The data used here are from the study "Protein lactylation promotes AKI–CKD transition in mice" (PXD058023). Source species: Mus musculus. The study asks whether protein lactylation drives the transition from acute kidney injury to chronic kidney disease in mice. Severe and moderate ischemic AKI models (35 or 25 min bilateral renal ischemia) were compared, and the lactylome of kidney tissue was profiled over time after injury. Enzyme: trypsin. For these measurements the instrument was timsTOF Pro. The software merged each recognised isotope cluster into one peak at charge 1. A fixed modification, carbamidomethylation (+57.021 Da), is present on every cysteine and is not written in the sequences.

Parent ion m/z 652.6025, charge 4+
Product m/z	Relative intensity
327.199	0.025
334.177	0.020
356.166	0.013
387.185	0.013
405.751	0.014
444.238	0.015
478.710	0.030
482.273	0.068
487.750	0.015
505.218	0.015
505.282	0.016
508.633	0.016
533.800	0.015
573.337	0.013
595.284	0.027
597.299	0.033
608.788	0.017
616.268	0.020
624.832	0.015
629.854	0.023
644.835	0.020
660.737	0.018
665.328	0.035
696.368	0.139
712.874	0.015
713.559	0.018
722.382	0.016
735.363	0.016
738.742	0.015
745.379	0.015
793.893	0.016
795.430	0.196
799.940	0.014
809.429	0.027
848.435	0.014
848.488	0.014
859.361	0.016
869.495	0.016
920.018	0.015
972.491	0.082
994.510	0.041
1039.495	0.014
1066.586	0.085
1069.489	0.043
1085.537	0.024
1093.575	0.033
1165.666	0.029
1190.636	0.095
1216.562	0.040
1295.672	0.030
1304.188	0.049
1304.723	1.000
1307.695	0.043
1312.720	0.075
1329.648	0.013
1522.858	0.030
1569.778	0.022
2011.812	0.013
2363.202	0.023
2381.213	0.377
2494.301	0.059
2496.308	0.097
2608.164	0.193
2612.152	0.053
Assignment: IIFEEHTQSPIFVGK[hydroxyisobutyryl]VVDPTHK (prob. 45%); IIFEEHTQSPLFVGK[hydroxyisobutyryl]VVDPTHK (prob. 45%)
The sequence fits with Ile and with Leu.
Peak assignments, assuming the first: y4 at 482.273; y8²⁺ at 505.282; y9²⁺ at 533.800; y5 at 597.299; y6 at 696.368; b12-H2O²⁺ at 712.874; y19³⁺ at 745.379; y7 at 795.430; y15²⁺ at 869.495; y16²⁺ at 920.018; y9 at 1066.586; b9 at 1085.537; y10 at 1165.666; b11 at 1295.672; parent²⁺ at 1304.188; y11 at 1312.720; y13 at 1522.858; y20-H2O at 2363.202; y20 at 2381.213; y21 at 2494.301